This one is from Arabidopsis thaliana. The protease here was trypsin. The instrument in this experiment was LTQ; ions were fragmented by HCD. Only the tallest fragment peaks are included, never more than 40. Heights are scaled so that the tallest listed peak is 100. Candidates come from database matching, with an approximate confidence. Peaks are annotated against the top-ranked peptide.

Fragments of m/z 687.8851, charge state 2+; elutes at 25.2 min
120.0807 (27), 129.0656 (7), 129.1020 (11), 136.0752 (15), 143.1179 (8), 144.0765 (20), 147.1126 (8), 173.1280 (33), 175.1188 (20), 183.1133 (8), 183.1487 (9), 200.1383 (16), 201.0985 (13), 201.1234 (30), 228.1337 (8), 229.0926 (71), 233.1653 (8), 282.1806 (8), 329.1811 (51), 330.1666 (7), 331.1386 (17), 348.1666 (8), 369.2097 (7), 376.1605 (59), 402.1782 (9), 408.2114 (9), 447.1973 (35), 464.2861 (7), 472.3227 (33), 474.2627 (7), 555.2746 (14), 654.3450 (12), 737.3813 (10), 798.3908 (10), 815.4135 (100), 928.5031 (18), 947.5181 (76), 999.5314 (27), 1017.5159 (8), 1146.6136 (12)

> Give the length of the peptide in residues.
It contains 13 residues.

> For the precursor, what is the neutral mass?
Result 1373.756 Da; calc: (m/z − 1.00728) × 2.

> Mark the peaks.
147.1126 → y1
464.2861 → y4
737.3813 → y7
947.5181 → y9
474.2627 → y9^2
201.1234 → b2
329.1811 → b3
129.1020 → y1-H2O
183.1133 → b2-H2O
173.1280 → a2
282.1806 → int PIA
369.2097 → int PIAS
555.2746 → int PIASDA
120.0807 → imm F

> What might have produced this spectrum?
1. SLQVPIASDAVFK - 0.99

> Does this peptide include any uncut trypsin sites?
Missed cleavages: none.

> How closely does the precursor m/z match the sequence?
Expected m/z 687.8850; deviation +0.1 ppm.

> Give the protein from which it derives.
Inosine-5'-monophosphate dehydrogenase 2 (At1g16350, Q9SA34), residues 99 to 111.

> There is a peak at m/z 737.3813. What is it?
m/z 737.3813, ion y7, the last 7 residues (ASDAVFK), charge 1+.